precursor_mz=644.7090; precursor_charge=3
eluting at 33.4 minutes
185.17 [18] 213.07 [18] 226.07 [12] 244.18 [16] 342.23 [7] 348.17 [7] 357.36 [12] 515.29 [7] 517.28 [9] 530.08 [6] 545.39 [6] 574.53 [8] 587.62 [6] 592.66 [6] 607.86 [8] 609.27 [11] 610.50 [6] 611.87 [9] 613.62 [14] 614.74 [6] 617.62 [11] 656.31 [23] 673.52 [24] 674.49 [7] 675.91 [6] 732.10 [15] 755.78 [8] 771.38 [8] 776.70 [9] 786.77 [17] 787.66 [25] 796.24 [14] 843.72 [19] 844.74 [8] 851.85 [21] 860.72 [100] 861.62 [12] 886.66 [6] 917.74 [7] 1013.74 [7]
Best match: VIEQAQHINLLQK[+57.0215]NVK
Conf.: very weak, 35%
Observed mass: 1931.105 Da
Fragment matches:
ion	m/z
a2	185.17
b2	213.07
b9++	517.28
y4	545.39
y15+++	611.87
y5	673.52
y5 isotope	674.49
y12++	732.10
y6	786.77
y13++	796.24
y14++	860.72
y8	1013.74

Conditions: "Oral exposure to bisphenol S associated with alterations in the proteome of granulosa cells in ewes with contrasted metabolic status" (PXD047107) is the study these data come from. Derived from Ovis aries. Conditions of this sample: strain: Ile-de-France; material: granulosa cells from preovulatory follicles; fraction: gel band 4. Protein cleavage by trypsin. Note that the instrument was LTQ Orbitrap Velos. Fragment m/z values are accurate only to about 0.5.